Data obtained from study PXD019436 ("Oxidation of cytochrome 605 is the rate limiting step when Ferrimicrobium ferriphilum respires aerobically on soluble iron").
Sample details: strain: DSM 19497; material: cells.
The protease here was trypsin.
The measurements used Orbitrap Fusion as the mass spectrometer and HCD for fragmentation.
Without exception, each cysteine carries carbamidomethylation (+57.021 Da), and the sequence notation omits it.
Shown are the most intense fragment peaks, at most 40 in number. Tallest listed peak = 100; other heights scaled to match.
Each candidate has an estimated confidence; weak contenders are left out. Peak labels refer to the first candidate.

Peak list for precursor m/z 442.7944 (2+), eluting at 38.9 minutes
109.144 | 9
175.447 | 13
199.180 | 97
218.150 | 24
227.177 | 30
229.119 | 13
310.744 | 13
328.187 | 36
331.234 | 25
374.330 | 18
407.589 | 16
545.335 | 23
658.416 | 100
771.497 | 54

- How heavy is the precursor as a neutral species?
  883.574 Da, which is the difference m/z − 1.00728 multiplied by 2.

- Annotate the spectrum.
  y2 218.150; y3 331.234; y5 545.335; y6 658.416; y7 771.497; b2 227.177; a2 199.180; internal ID 229.119; internal IDV 328.187

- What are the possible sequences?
  ILIDVLAK
How sure: 0.99

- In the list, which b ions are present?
  b2.

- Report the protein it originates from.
  Putative HTH-type transcriptional regulator (FEAC_21860, A0A0D8FS46), residues 97 to 104.

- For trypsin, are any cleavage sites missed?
  No, none.